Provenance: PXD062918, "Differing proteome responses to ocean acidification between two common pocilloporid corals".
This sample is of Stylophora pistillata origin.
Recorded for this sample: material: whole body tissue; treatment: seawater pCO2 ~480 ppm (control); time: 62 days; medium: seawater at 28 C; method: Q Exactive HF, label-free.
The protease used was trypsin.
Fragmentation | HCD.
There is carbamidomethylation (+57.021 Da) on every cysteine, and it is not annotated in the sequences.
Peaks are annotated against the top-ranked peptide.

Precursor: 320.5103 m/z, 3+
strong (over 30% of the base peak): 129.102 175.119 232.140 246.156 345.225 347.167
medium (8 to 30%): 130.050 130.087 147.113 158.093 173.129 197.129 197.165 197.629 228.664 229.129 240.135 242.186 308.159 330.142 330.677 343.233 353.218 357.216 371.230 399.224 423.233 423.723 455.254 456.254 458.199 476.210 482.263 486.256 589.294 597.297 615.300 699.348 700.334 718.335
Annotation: y1-NH3 (158.093) | y1 (175.119) | y2-NH3 (229.129) | b2 (242.186) | y2 (246.156) | y3 (345.225) | b3 (357.216) | y4-H2O (456.254) | b4 (486.256) | b5 (615.300) | y6 (718.335)
Best hit: KLDEEVAR
Conf.: 99%
Share of listed intensity explained: 34%; Bond coverage: 6 of 7; Protein's organism: Stylophora pistillata; Residues whose order the peaks leave open: K1-L2